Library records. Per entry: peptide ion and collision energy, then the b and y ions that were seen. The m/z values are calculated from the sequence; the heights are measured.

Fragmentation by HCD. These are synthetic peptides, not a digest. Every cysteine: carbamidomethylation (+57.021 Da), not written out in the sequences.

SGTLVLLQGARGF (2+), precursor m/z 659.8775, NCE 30
- (145.061,10) "b2"
- (166.086,60) "y1"
- (223.108,20) "y2"
- (246.108,300) "b3"
- (359.193,320) "b4"
- (379.209,80) "y3"
- (450.246,50) "y4"
- (458.261,250) "b5"
- (507.267,440) "y5"
- (537.327,10) "y10++"
- (571.345,130) "b6"
- (635.326,480) "y6"
- (684.429,50) "b7"
- (748.410,649) "y7"
- (861.494,999) "y8"
- (960.562,460) "y9"
- (1073.647,70) "y10"
- (1096.647,20) "b11"

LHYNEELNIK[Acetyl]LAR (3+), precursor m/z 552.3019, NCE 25
- (175.119,90) "y1"
- (246.156,210) "y2"
- (251.150,60) "b2"
- (265.176,100) "y4++"
- (321.719,230) "y5++"
- (329.153,30) "b5++"
- (359.240,519) "y3"
- (378.740,150) "y6++"
- (393.674,120) "b6++"
- (414.214,40) "b3"
- (435.282,70) "y7++"
- (450.217,80) "b7++"
- (507.238,100) "b8++"
- (528.257,60) "b4"
- (529.346,999) "y4"
- (563.780,80) "b9++"
- (642.430,470) "y5"
- (648.833,50) "b10++"
- (657.299,190) "b5"
- (705.375,10) "b11++"
- (756.473,539) "y6"
- (786.342,689) "b6"
- (869.557,90) "y7"
- (899.426,280) "b7"
- (998.599,10) "y8"
- (1013.469,420) "b8"
- (1126.553,210) "b9"
- (1296.658,10) "b10"